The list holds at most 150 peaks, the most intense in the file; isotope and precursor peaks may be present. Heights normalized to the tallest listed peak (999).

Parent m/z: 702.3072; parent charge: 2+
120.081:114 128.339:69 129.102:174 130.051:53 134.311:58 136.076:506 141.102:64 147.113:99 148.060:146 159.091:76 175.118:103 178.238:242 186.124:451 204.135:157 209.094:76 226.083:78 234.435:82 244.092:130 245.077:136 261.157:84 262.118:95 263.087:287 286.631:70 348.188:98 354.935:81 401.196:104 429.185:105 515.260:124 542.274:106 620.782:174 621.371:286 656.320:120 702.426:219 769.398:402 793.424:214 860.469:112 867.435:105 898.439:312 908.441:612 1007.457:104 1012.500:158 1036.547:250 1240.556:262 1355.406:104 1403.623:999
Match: FGSHINLENEDE (prob. 99%)
Modifications: none
Elemental formula: C59H86N16O24
Calculated mass: 1402.6001 Da
Precursor mass error: -0.2 ppm
Bonds covered: 8 of 11
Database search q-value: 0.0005
Protein match: Prefoldin subunit 4 (LOC113495966, A0A7E5VQZ9)
Taxon: Trichoplusia ni
Neutral mass: 1402.600 Da
Ions assigned:
120.08 → imm. F
130.05 → y1-H2O
148.06 → y1
245.08 → y2-H2O
263.09 → y2
401.20 → a4
429.19 → b4
542.27 → b5
656.32 → b6
769.40 → b7
898.44 → b8
1012.50 → b9

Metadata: Species in the dataset: Spodoptera frugiperda and Trichoplusia ni. Sample details: strain: High Five; material: cells; extract: tryptic peptides, high pH reversed-phase prefractionated; method: MaxQuant Andromeda peak list, HCD FTMS. Proteolysis was carried out with trypsin. Fragment m/z values are singly charged equivalents where a charge could be assigned, and as recorded otherwise.